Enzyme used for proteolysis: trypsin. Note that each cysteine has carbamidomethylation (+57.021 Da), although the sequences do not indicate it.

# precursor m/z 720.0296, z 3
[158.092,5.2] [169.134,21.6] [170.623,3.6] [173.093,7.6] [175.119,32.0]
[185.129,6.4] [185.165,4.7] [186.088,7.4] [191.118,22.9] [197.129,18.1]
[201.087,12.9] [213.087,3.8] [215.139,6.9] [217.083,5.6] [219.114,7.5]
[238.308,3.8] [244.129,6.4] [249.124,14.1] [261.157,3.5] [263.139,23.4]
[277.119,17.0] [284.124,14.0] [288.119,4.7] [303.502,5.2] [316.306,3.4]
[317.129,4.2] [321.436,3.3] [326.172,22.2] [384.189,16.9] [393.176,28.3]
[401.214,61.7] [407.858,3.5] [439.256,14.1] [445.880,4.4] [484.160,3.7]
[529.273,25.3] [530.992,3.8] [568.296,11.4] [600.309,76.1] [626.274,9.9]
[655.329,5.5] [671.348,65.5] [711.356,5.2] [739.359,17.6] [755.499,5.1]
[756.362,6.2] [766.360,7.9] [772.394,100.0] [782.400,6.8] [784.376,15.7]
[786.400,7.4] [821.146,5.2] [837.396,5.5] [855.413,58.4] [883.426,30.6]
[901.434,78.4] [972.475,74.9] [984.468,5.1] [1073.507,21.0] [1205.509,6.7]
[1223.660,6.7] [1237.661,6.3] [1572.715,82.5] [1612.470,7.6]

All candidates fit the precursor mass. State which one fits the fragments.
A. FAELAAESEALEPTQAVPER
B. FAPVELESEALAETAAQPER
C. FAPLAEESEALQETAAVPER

FAPVELESEALAETAAQPER (B).

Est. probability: 99%
Marked peaks: y7 (772.394); y8 (901.434); y5 (600.309); y9 (972.475); y6 (671.348); y3 (401.214); y1 (175.119); y8-H2O (883.426); y4 (529.273); a2 (191.118); int PVE (326.172); int PV-CO (169.134); b10 (1073.507); int PV (197.129); y3-NH3 (384.189); int PVEL (439.256); int EA (201.087); int PVELE (568.296); int TA (173.093); b2 (219.114); b7 (786.400); int AL (185.129); int TAA (244.129); int ES (217.083); int PVELES (655.329); y1-NH3 (158.092); b9-H2O (984.468); int SEA (288.119)